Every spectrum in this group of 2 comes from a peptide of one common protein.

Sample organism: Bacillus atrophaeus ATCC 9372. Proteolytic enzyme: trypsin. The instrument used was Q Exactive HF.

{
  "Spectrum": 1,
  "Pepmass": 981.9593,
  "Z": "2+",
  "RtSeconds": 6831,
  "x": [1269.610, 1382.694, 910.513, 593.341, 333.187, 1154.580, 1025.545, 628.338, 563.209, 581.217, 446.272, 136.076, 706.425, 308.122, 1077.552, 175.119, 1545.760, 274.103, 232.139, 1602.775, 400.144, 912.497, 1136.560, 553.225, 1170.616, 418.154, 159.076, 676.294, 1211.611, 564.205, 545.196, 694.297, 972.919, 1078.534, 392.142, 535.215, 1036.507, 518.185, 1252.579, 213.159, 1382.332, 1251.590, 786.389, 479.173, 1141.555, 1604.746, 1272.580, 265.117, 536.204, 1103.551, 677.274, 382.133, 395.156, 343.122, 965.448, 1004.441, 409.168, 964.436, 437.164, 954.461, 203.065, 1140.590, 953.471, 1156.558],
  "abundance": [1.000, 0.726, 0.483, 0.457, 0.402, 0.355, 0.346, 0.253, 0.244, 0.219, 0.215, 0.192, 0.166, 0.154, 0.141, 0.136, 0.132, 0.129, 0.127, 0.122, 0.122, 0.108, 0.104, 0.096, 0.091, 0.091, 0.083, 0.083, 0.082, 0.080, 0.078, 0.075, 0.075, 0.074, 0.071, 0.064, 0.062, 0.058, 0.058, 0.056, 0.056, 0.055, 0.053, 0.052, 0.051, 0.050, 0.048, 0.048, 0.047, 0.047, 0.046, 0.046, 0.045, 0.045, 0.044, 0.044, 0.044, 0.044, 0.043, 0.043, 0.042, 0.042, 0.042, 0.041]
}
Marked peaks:
  175.119 y1 +R
  232.139 y2 +G
  333.187 y3 +T
  446.272 y4 +I
  593.341 y5 +F
  706.425 y6 +I
  910.513 y8 +GF
  1025.545 y9 +D
  1154.580 y10 +E
  1269.610 y11 +D
  1382.694 y12 +I
  1545.760 y13 +Y
  1602.775 y14 +G
  159.076 b2 +TG
  274.103 b3 +D
  418.154 b5 +SG
  581.217 b6 +Y
  694.297 b7 +I
  1136.560 y10-H2O
  1251.590 y11-H2O
  1252.579 y11-NH3
  343.122 b4-H2O
  400.144 b5-H2O
  563.209 b6-H2O
  676.294 b7-H2O
  553.225 a6
  203.065 int. DS
  308.122 int. SGY
  136.076 immonium Y
Proposed peptides:
* TGDSGYIDEDGFIFITGR: very high

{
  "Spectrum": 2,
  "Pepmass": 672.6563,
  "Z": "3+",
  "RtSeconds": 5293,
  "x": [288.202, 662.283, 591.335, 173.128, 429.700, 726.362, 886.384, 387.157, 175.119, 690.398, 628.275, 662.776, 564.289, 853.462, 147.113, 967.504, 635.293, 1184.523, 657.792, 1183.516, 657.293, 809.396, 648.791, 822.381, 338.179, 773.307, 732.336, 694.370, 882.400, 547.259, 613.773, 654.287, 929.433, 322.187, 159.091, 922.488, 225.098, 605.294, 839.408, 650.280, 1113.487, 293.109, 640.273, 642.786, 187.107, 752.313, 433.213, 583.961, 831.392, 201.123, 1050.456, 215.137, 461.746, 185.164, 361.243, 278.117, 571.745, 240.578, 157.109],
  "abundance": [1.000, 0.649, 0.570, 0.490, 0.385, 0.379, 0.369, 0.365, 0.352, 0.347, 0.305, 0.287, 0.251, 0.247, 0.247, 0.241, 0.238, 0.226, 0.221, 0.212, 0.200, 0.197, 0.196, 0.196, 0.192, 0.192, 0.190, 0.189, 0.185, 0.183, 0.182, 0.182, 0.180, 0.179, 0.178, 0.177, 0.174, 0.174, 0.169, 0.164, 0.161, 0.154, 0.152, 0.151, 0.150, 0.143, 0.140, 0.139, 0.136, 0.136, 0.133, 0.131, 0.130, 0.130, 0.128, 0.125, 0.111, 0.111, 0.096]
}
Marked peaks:
  147.113 y1 +K
  361.243 y3 +TI
  591.335 y5 +TE
  690.398 y6 +V
  853.462 y7 +Y
  967.504 y8 +N
  773.307 b7
  387.157 b7(2+)
  886.384 b8 +I
Proposed peptides:
* C[+57.0215]M[+15.9949]LTHGGIYNYVTETIK: very high

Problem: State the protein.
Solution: Acyl-CoA ligase (BATR1942_20805, A0ABM5M4F2).

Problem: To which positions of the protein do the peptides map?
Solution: CMLTHGGIYNYVTETIK (176-192), TGDSGYIDEDGFIFITGR (383-400).

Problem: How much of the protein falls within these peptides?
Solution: 35 of 503 amino acid residues (7%).